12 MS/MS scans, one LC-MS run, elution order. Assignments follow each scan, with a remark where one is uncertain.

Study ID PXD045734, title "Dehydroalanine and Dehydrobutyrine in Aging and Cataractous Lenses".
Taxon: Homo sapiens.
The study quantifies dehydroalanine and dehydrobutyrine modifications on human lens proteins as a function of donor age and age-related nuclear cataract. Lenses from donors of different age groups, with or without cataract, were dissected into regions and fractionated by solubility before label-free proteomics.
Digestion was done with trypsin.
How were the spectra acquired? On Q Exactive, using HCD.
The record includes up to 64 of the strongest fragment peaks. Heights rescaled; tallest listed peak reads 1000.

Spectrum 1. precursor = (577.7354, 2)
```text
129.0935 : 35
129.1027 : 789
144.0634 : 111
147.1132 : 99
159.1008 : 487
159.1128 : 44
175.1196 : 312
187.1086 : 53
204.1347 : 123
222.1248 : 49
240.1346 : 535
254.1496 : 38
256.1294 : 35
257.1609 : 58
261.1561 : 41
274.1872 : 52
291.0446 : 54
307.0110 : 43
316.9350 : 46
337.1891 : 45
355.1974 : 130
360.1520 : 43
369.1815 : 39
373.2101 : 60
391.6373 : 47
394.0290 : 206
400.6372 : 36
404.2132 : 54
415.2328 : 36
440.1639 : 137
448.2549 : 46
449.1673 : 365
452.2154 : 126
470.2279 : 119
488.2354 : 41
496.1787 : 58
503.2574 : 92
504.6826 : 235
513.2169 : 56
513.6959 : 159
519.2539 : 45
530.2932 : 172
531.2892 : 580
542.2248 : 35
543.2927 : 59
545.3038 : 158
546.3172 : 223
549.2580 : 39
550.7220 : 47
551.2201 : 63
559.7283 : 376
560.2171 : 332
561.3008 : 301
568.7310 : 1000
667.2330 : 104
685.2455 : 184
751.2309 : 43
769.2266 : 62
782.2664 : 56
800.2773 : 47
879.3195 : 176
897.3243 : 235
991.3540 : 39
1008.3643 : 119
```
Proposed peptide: EKPDQDAEGK, carrying a calcium ion in place of two protons (+37.947 Da) at an undetermined site
Conf.: 90%
Measured neutral mass: 1153.456 Da
What each peak is:
129.1027	y_1-H2O
147.1132	y_1
187.1086	y_2-NH3
204.1347	y_2
240.1346	b_2-H2O
337.1891	b_3-H2O
355.1974	b_3
391.6373	y_7-H2O^2+
400.6372	y_7^2+
404.2132	y_4
440.1639	y_8-H2O^2+
449.1673	y_8^2+
452.2154	b_4-H2O
470.2279	b_4
496.1787	b_9-NH3^2+
504.6826	b_9^2+
513.2169	y_9^2+
568.7310	parent-H2O^2+
667.2330	y_6-H2O
685.2455	y_6
782.2664	y_7-H2O
800.2773	y_7
879.3195	y_8-H2O
897.3243	y_8
1008.3643	b_9

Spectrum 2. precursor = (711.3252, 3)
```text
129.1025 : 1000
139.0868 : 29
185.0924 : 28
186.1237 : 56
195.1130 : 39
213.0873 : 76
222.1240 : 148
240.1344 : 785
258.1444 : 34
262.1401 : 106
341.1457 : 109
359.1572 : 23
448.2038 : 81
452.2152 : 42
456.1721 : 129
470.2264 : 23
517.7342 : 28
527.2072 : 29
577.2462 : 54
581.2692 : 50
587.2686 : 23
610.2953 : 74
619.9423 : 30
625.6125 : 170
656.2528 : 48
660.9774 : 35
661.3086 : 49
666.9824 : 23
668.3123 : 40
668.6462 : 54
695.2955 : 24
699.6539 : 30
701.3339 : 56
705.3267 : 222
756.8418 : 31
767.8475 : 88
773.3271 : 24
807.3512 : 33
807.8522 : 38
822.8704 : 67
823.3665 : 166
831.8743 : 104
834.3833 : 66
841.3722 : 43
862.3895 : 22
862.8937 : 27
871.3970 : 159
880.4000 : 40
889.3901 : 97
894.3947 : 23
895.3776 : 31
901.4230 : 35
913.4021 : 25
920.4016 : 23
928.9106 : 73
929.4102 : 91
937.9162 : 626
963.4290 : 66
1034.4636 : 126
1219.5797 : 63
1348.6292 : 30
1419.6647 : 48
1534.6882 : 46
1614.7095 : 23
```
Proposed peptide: not identified
Measured neutral mass: 2130.954 Da

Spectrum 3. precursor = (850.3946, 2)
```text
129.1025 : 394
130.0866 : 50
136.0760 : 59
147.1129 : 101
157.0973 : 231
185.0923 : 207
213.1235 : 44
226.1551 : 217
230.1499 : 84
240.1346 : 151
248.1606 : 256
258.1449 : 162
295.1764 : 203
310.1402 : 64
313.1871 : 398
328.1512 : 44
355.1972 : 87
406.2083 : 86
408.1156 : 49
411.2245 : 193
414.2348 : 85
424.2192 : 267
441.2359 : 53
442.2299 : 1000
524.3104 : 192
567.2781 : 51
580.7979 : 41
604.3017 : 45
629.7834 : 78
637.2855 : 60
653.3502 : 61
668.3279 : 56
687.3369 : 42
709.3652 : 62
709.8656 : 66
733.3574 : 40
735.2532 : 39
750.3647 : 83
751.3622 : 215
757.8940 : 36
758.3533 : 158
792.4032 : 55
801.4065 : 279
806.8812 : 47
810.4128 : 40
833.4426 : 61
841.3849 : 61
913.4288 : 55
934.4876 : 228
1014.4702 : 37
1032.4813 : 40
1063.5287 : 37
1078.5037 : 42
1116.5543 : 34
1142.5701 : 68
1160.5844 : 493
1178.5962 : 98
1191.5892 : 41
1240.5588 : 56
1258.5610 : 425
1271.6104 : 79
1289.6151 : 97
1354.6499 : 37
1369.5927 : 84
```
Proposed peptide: SPKEPET(+79.97)PTELYTK
Conf.: 85%
Lower-ranked matches: SPKEPETPT(+79.97)ELYTK (prob. 15%)
Formula: C72H115N16O29P; Precursor mass error: -0.4 ppm; Measured neutral mass: 1698.775 Da
What each peak is for the first candidate:
129.1025	y_1-H2O
130.0866	y_1-NH3
136.0760	immonium Y
147.1129	y_1
157.0973	a_2
185.0923	b_2
226.1551	int. PK
230.1499	y_2-H2O
240.1346	int. KE-H2O
248.1606	y_2
258.1449	int. KE
295.1764	b_3-H2O
310.1402	int. PTE-H2O
313.1871	b_3
328.1512	int. PTE
355.1972	int. PKE
408.1156	int. PET(+79.97)
411.2245	y_3
414.2348	a_4
424.2192	b_4-H2O
441.2359	int. PTEL
442.2299	b_4
524.3104	y_4
580.7979	y_10-H3PO4^2+
604.3017	int. PTELY
629.7834	y_10^2+
653.3502	y_5
668.3279	b_6
709.3652	y_12-H3PO4^2+
709.8656	y_12-H3PO4^2+ M+1
751.3622	b_7-H3PO4
757.8940	y_13-H3PO4^2+
758.3533	y_12^2+
801.4065	parent-H3PO4^2+
806.8812	y_13^2+
833.4426	y_7-H2O
841.3849	parent-H2O^2+
934.4876	y_8-H3PO4
1063.5287	y_9-H3PO4
1078.5037	b_10-H3PO4
1160.5844	y_10-H3PO4
1191.5892	b_11-H3PO4
1240.5588	y_10-H2O
1258.5610	y_10
1354.6499	b_12-H3PO4
1369.5927	y_11-H2O

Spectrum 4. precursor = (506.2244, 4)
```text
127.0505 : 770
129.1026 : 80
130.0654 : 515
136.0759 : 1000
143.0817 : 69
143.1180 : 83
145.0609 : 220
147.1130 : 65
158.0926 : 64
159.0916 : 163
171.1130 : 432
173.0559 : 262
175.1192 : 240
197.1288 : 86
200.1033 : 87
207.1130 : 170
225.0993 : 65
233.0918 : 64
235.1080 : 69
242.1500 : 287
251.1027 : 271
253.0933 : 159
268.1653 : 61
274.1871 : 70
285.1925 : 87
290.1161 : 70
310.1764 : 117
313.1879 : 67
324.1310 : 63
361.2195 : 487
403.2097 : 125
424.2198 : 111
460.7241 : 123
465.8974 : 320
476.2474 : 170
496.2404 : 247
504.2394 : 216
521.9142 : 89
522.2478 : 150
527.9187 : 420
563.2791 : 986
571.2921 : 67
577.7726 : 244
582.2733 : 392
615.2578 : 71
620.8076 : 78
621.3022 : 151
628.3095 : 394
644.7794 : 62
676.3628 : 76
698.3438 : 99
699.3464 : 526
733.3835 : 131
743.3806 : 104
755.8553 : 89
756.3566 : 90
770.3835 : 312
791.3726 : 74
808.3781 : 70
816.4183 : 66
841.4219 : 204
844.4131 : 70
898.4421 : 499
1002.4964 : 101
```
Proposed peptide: GDYADH(+57.02)QQWMGLSDSVR
Conf.: 45%
Lower-ranked matches: GDYAD(+57.02)HQQWMGLSDSVR (prob. 10%); (+57.02)-GDYADHQQWMGLSDSVR (prob. 10%); GDYADHQQWM(+57.02)GLSDSVR (prob. 5%); other (prob. 30%)
Measured neutral mass: 2020.868 Da
What each peak is for the first candidate:
136.0759	immonium Y
145.0609	a_2
158.0926	y_1-NH3
159.0916	immonium W
173.0559	b_2
175.1192	y_1
274.1871	y_2
361.2195	y_3
476.2474	y_4
563.2791	y_5
676.3628	y_6
733.3835	y_7

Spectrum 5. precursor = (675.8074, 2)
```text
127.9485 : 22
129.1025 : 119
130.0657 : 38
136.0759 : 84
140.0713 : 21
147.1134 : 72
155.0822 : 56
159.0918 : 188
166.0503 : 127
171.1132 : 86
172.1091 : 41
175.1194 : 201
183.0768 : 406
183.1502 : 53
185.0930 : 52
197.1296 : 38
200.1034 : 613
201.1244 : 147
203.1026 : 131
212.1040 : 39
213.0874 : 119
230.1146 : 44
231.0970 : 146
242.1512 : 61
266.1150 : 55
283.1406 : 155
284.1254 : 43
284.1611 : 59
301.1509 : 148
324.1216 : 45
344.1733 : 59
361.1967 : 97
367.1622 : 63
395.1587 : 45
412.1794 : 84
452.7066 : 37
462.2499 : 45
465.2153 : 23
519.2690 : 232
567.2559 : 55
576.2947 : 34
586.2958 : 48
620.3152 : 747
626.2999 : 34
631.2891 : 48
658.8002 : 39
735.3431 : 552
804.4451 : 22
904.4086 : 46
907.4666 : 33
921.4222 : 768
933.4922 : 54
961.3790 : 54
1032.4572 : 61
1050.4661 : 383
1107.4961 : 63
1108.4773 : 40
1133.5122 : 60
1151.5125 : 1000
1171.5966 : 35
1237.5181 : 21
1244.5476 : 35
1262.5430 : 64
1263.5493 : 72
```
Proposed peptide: AQTEWN(+0.98)TGTWR
Conf.: 99%
Formula: C59H83N17O20; Precursor mass error: +0.2 ppm; Measured neutral mass: 1349.600 Da
What each peak is:
159.0918	immonium W
172.1091	a_2
175.1194	y_1
183.0768	b_2-NH3
200.1034	b_2
203.1026	int. TE-CO
212.1040	int. QT-H2O
213.0874	int. TE-H2O
230.1146	int. QT
231.0970	int. TE
283.1406	b_3-H2O
284.1254	b_3-NH3
301.1509	b_3
344.1733	y_2-NH3
361.1967	y_2
412.1794	b_4-H2O
452.7066	y_7-NH3^2+
462.2499	y_3
519.2690	y_4
567.2559	y_9-H2O^2+
620.3152	y_5
631.2891	y_10-H2O^2+
735.3431	y_6
921.4222	y_7
1032.4572	y_8-H2O
1050.4661	y_8
1133.5122	y_9-H2O
1151.5125	y_9
1262.5430	y_10-NH3
1263.5493	y_10-NH3 M+1

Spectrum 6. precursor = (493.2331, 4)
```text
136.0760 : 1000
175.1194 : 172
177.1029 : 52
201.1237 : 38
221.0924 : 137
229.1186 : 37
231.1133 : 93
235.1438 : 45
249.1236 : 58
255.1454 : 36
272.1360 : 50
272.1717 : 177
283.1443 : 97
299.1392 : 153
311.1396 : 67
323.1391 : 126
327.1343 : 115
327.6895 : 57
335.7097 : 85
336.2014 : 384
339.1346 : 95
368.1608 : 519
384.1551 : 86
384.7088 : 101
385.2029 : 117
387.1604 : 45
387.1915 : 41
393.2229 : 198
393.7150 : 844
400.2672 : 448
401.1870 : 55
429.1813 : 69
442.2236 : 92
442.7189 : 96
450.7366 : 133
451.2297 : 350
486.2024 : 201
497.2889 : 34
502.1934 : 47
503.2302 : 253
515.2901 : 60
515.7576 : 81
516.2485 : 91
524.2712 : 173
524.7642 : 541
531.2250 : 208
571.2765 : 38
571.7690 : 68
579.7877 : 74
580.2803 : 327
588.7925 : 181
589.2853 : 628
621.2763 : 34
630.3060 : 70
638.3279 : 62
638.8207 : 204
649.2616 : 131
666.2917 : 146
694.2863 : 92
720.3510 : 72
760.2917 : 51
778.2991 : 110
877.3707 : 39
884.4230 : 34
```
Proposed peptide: YGFYYVEFN(+0.98)DRN(+0.98)KPR
Conf.: 98%
Formula: C92H124N22O27; Precursor mass error: +1.4 ppm; Measured neutral mass: 1968.903 Da
What each peak is:
136.0760	immonium Y
175.1194	y_1
201.1237	int. VE-CO
221.0924	b_2
229.1186	int. VE
255.1454	y_2-NH3
272.1360	int. DR
272.1717	y_2
283.1443	int. FY-CO
299.1392	int. YY-CO
311.1396	int. FY
327.1343	int. YY
327.6895	y_5-NH3^2+
336.2014	y_5^2+
368.1608	b_3
384.7088	y_6-H2O^2+
385.2029	y_6-NH3^2+
387.1604	int. N(+0.98)DR
393.7150	y_6^2+
400.2672	y_3
442.2236	y_7-H2O^2+
442.7189	y_7-NH3^2+
451.2297	y_7^2+
502.1934	int. N(+0.98)DRN(+0.98)
503.2302	a_4
515.2901	y_4
515.7576	y_8-H2O^2+
516.2485	y_8-NH3^2+
524.7642	y_8^2+
531.2250	b_4
580.2803	y_9-H2O^2+
589.2853	y_9^2+
630.3060	y_10-NH3^2+
638.8207	y_10^2+
666.2917	a_5
694.2863	b_5
720.3510	y_11^2+
884.4230	y_7-NH3

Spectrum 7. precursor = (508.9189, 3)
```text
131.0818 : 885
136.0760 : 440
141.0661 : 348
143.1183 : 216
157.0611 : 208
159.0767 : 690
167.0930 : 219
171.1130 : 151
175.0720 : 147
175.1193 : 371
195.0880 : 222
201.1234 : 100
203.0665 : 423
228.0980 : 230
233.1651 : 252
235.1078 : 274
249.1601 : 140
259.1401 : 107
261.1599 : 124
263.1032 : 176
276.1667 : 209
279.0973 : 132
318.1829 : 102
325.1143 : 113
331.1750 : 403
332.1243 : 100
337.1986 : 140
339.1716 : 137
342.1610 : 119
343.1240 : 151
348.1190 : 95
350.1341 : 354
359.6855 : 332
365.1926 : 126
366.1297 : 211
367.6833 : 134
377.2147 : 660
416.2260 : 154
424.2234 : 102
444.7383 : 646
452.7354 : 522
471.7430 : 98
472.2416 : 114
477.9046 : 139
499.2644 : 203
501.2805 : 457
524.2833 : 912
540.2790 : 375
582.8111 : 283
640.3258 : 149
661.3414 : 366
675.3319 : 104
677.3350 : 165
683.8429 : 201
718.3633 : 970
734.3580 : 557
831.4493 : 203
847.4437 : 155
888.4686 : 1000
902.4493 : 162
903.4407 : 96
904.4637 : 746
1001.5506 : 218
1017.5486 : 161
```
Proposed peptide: unassigned
Measured neutral mass: 1523.735 Da

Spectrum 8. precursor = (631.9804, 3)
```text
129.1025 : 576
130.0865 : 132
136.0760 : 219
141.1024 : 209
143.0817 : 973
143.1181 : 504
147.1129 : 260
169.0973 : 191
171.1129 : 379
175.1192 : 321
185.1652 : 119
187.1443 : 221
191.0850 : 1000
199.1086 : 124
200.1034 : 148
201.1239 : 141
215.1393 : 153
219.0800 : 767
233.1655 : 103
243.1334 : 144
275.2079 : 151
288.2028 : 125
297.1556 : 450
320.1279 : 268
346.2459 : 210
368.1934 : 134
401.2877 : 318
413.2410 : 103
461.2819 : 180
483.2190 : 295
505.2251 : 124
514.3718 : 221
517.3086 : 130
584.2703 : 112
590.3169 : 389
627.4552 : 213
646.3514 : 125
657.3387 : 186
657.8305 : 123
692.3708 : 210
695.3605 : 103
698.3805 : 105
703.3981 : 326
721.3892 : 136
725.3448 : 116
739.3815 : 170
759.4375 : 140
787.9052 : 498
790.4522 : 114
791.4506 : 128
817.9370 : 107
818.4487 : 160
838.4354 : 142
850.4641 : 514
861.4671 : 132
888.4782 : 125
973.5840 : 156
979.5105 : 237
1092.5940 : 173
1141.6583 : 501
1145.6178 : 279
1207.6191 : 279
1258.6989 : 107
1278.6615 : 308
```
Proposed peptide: SMTPAQADLEFLEN(+0.98)AKK
Conf.: 98%
Formula: C82H132N20O29S; Precursor mass error: +0.2 ppm; Measured neutral mass: 1892.919 Da
What each peak is:
129.1025	y_1-H2O
130.0865	y_1-NH3
147.1129	y_1
191.0850	a_2
219.0800	b_2
275.2079	y_2
297.1556	int. PAQ
320.1279	b_3
346.2459	y_3
368.1934	int. PAQA
483.2190	int. PAQAD
590.3169	y_5
703.3981	y_6
739.3815	y_13^2+
787.9052	y_14^2+
838.4354	y_15^2+
850.4641	y_7
979.5105	y_8
1092.5940	y_9
1207.6191	y_10
1278.6615	y_11

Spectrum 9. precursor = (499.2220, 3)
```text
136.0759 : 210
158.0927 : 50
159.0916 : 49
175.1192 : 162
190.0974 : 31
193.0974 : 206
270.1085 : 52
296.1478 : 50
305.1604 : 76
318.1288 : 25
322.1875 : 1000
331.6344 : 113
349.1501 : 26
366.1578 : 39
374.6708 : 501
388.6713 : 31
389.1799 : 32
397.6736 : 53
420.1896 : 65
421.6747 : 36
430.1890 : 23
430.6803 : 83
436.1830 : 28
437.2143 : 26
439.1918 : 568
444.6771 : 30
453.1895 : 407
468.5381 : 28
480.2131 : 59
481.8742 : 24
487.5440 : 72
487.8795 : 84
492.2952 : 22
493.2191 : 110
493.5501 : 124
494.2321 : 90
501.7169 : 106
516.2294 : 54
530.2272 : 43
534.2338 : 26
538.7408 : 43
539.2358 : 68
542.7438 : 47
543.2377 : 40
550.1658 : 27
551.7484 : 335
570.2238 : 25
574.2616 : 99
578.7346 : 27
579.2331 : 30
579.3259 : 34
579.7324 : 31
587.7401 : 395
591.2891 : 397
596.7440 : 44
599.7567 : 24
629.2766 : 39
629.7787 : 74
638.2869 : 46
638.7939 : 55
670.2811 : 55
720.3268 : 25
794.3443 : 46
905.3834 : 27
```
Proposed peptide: GYQYLLEPGDFR and a calcium ion in place of two protons (+37.947 Da), position not fixed by the fragments
Conf.: 90%
Measured neutral mass: 1494.644 Da
What each peak is:
136.0759	immonium Y
158.0927	y_1-NH3
175.1192	y_1
193.0974	a_2
270.1085	int. PGD
296.1478	y_5^2+
305.1604	y_2-NH3
322.1875	y_2
349.1501	b_3
420.1896	y_3-NH3
436.1830	y_7^2+
437.2143	y_3
480.2131	y_11^3+
493.2191	parent-H2O^3+
493.5501	parent-NH3^3+
494.2321	y_4
574.2616	y_9^2+
591.2891	y_5
629.2766	y_10-H2O^2+
629.7787	y_10-NH3^2+
638.2869	y_10^2+
638.7939	y_10^2+ M+1

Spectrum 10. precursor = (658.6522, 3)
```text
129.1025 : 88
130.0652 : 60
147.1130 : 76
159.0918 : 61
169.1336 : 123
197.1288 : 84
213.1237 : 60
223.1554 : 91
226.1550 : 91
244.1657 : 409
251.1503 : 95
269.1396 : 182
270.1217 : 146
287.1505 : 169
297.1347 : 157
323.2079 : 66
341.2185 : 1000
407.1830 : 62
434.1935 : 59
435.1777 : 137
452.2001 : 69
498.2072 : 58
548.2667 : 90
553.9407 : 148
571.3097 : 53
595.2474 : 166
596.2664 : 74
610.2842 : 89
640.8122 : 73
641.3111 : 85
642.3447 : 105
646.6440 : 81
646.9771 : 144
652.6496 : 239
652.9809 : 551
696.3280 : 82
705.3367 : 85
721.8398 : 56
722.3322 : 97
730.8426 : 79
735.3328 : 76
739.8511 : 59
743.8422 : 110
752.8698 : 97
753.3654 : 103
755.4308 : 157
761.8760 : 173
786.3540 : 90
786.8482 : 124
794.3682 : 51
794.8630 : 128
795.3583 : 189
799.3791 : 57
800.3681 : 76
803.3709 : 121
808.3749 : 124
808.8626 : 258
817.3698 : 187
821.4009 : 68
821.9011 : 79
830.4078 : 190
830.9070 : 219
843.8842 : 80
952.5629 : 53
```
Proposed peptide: QWHLEGSFPVLATEPPK with a calcium ion in place of two protons (+37.947 Da); the site is not settled
Conf.: 90%
Measured neutral mass: 1972.935 Da
What each peak is:
129.1025	y_1-H2O
147.1130	y_1
159.0918	immonium W
169.1336	int. PV-CO
197.1288	int. PV
223.1554	int. HL-CO
226.1550	y_2-H2O
244.1657	y_2
251.1503	int. HL
287.1505	a_2
297.1347	b_2-H2O
323.2079	y_3-H2O
341.2185	y_3
434.1935	b_3-H2O
435.1777	b_3-NH3
452.2001	b_3
548.2667	b_4-NH3
553.9407	y_15^3+
571.3097	y_5
642.3447	y_6
652.6496	parent-H2O^3+
652.9809	parent-NH3^3+
696.3280	y_13-H2O^2+
705.3367	y_13^2+
743.8422	b_13-H2O^2+
752.8698	y_14-H2O^2+
753.3654	y_14-NH3^2+
755.4308	y_7
761.8760	y_14^2+
808.8626	b_14-NH3^2+
817.3698	b_14^2+
821.4009	y_15-H2O^2+
821.9011	y_15-NH3^2+
830.4078	y_15^2+
830.9070	y_15^2+ M+1

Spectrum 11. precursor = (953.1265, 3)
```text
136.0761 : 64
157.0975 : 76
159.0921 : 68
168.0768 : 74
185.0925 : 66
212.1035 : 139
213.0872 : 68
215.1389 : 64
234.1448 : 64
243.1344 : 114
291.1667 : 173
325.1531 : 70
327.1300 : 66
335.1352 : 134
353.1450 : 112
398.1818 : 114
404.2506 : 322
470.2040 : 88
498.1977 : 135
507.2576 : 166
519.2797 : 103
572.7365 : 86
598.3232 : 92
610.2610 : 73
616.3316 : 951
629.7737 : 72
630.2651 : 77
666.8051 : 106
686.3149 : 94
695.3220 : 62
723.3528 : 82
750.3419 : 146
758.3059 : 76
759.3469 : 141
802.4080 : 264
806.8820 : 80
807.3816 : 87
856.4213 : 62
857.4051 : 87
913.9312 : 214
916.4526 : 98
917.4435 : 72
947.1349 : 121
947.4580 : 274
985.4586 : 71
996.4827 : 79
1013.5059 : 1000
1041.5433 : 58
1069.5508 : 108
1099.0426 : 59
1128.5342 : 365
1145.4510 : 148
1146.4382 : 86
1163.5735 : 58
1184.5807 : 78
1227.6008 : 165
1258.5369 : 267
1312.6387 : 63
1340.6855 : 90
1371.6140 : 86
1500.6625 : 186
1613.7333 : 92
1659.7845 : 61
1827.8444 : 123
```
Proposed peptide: QGPSYQN(+0.98)DRDLIELVDPNWPDLGSK
Conf.: 95%
Formula: C125H189N33O44; Precursor mass error: +0.4 ppm; Measured neutral mass: 2856.358 Da
What each peak is:
136.0761	immonium Y
157.0975	int. PS-CO
159.0921	immonium W
168.0768	b_2-H2O
185.0925	int. PS
212.1035	int. PN
213.0872	int. DP
215.1389	int. IE-CO
234.1448	y_2
243.1344	int. IE
291.1667	y_3
327.1300	int. DPN
353.1450	b_4-NH3
398.1818	int. PNW
404.2506	y_4
507.2576	y_9^2+
519.2797	y_5
572.7365	b_10-H2O^2+
598.3232	y_6-H2O
610.2610	int. PNWPD
616.3316	y_6
629.7737	b_11-NH3^2+
686.3149	b_12-NH3^2+
750.3419	b_13-H2O^2+
758.3059	b_7-H2O
759.3469	b_13^2+
802.4080	y_7
806.8820	b_14-H2O^2+
807.3816	b_14-NH3^2+
856.4213	b_15-H2O^2+
913.9312	b_16-H2O^2+
916.4526	y_8
947.4580	parent-NH3^3+
996.4827	y_9-NH3
1013.5059	y_9
1099.0426	y_19^2+
1128.5342	y_10
1145.4510	b_10-NH3
1227.6008	y_11
1258.5369	b_11-NH3
1340.6855	y_12
1371.6140	b_12-NH3
1500.6625	b_13-NH3
1613.7333	b_14-NH3
1827.8444	b_16-NH3

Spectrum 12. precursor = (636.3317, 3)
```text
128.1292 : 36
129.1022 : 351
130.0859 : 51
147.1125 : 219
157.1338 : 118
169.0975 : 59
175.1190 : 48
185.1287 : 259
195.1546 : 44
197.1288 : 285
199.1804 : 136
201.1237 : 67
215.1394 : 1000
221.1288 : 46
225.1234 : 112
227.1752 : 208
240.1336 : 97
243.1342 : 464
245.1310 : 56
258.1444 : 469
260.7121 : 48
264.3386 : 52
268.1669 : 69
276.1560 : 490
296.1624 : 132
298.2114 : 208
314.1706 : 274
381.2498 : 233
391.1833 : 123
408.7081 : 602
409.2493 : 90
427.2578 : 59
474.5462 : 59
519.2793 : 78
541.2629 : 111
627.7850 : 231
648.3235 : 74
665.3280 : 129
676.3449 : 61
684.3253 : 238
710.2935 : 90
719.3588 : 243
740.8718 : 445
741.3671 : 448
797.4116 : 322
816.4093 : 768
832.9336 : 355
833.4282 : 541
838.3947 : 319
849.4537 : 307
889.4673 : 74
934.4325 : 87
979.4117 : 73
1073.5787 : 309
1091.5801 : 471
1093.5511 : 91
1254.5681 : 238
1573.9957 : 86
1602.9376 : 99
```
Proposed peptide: ELAILLGMLDPAEKDEK + a sodium ion in place of a proton (+21.982 Da) (site open)
Conf.: 90%
Measured neutral mass: 1905.973 Da
What each peak is:
129.1022	y_1-H2O
130.0859	y_1-NH3
147.1125	y_1
157.1338	int. LA-CO
169.0975	int. PA
185.1287	int. LA
199.1804	int. IL-CO
215.1394	a_2
225.1234	b_2-H2O
227.1752	int. IL
243.1342	b_2
245.1310	int. ML
258.1444	y_2-H2O
276.1560	y_2
296.1624	b_3-H2O
298.2114	int. LAI
314.1706	b_3
391.1833	y_3
408.7081	y_7^2+
409.2493	b_4-H2O
427.2578	b_4
519.2793	y_4
541.2629	int. PAEKD
627.7850	y_11^2+
648.3235	y_5
684.3253	y_12^2+
719.3588	y_6
740.8718	y_13^2+
741.3671	y_13^2+ M+1
797.4116	y_14^2+
816.4093	y_7
832.9336	y_15^2+
833.4282	y_15^2+ M+1
889.4673	y_16^2+
1073.5787	b_10-H2O
1091.5801	b_10
1254.5681	y_11